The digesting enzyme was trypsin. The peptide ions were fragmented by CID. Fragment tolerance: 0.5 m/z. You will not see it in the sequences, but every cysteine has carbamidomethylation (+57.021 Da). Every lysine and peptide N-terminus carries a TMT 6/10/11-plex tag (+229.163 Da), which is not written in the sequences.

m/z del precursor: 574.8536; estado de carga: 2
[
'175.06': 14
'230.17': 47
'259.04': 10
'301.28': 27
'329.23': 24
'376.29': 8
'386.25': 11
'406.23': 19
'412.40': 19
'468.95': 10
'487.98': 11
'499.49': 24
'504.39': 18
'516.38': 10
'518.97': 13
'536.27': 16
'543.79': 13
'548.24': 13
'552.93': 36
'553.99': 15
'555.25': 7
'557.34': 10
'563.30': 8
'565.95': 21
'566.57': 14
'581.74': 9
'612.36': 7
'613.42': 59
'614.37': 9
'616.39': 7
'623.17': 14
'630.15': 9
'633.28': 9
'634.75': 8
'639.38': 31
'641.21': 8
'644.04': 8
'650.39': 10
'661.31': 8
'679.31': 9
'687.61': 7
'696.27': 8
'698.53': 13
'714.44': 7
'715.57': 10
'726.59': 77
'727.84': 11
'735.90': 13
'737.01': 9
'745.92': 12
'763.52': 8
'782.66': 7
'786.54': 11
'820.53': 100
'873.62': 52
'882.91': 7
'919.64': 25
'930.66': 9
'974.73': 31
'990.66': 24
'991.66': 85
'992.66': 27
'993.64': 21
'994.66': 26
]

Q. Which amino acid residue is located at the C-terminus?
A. Arginine, i.e. R.

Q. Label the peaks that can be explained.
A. [(175.06, "y1"), (536.27, "y4"), (650.39, "y5"), (763.52, "y6"), (820.53, "y7"), (329.23, "b1"), (386.25, "b2"), (499.49, "b3"), (613.42, "b4"), (726.59, "b5"), (873.62, "b6"), (974.73, "b7"), (406.23, "y3-NH3"), (301.28, "a1"), (565.95, "parent-H2O++"), (614.37, "b4 isotope")]

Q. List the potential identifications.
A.
  VGINIFTR (0.99)

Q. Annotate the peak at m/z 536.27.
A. m/z 536.27 is due to y4, that is, the last 4 residues (IFTR), charge 1+.